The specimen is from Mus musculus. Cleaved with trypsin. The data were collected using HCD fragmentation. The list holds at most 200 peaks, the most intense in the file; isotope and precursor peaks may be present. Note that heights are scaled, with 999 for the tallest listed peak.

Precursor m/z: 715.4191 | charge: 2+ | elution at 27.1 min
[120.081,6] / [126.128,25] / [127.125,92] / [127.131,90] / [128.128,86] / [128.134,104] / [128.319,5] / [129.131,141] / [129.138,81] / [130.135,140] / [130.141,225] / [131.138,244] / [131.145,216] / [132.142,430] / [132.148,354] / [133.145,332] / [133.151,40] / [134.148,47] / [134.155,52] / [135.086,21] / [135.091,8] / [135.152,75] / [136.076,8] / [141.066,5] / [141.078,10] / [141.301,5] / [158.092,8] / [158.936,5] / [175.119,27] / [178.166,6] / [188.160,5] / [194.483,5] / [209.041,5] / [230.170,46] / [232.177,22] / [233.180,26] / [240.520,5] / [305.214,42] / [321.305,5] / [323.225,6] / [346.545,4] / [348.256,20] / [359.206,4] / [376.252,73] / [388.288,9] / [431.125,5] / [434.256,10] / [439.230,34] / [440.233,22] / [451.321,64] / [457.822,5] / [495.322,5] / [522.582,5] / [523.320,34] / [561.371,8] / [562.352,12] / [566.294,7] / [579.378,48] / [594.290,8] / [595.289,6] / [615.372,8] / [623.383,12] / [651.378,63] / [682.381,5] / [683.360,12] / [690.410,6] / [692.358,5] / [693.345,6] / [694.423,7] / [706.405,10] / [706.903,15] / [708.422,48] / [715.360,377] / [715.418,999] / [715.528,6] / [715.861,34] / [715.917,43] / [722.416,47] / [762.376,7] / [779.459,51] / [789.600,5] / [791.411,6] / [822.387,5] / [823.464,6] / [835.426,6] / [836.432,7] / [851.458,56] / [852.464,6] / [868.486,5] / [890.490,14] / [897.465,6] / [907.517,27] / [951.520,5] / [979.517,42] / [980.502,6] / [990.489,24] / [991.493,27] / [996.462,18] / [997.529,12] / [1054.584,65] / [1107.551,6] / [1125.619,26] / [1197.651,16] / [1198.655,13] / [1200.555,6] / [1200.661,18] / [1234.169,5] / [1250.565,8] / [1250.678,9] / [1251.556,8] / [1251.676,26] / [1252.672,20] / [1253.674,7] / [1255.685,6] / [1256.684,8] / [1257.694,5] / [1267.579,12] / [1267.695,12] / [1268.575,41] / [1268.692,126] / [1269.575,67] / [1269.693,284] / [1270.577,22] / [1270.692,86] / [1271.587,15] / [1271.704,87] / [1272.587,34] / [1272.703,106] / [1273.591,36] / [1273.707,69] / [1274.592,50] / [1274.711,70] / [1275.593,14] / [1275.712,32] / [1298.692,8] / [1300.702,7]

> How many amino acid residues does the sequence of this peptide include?
7 amino acid residues.

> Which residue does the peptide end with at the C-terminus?
It is lysine (K).

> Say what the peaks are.
451.32 y1 +K[+304.2071], 579.38 y2 +Q, 708.42 y3 +E, 779.46 y4 +A, 907.52 y5 +Q, 1054.58 y6 +F, 376.25 b1 +[+304.2071]-A, 523.32 b2 +F, 651.38 b3 +Q, 722.42 b4 +A, 851.46 b5 +E, 979.52 b6 +Q, 561.37 y2-H2O, 562.35 y2-NH3, 690.41 y3-H2O, 890.49 y5-NH3, 348.26 a1, 495.32 a2, 623.38 a3, 694.42 a4, 823.46 a5, 951.52 a6, 706.90 parent-NH3++, 715.42 parent++, 120.08 F immonium, 305.21 tag ion, 126.13 reporter ion, 127.13 reporter ion, 127.13 reporter ion, 128.13 reporter ion, 128.13 reporter ion, 129.13 reporter ion, 129.14 reporter ion, 130.14 reporter ion, 130.14 reporter ion, 131.14 reporter ion, 131.15 reporter ion, 132.14 reporter ion, 132.15 reporter ion, 133.15 reporter ion, 133.15 reporter ion, 134.15 reporter ion, 134.16 reporter ion, 135.15 reporter ion, 715.92 parent++ isotope, 852.46 b5 isotope

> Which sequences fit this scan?
[+304.2071]-AFQAEQK[+304.2071] (near certain, 99%)

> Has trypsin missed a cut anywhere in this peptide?
No.